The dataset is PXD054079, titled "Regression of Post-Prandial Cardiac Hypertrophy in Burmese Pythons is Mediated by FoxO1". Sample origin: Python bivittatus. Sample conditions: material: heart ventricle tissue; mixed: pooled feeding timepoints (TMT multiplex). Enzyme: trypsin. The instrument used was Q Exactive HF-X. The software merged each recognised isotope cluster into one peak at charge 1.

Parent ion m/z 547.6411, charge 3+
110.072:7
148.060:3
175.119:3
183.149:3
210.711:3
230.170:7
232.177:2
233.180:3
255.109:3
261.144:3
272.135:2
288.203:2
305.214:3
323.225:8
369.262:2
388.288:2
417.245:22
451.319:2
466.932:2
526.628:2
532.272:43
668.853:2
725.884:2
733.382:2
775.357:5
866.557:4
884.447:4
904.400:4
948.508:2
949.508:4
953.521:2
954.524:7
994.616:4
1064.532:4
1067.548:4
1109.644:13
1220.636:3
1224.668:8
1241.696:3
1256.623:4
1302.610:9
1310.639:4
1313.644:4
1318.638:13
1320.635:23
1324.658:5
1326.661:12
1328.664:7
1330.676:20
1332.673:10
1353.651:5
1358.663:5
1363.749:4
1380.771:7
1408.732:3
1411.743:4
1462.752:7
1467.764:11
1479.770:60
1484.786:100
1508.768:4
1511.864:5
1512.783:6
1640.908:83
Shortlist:
- [+304.2071]-K[+304.2071]EQDDRLE - 0.99
PTMs: a TMTpro tag on the N-terminus and a TMTpro tag on K1; Formula: C57[13C]14H119N15[15N]4O24; Monoisotopic mass: 1639.9026 Da; Error: -0.7 ppm; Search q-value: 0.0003; From protein: Protein PML (LOC103057424, A0A9F2W7F4); Position in protein: 363-370; Order not fixed by the main ion series: none
Peak annotations: y1 (148.06); y2 (261.14); whole tag (305.21); b1++ (369.26); y3 (417.25); y4 (532.27); y6 (775.36); b2 (866.56); y7 (904.40); b3 (994.62); b4 (1109.64); b5 (1224.67); b6-NH3 (1363.75); b6 (1380.77); precursor (1640.91)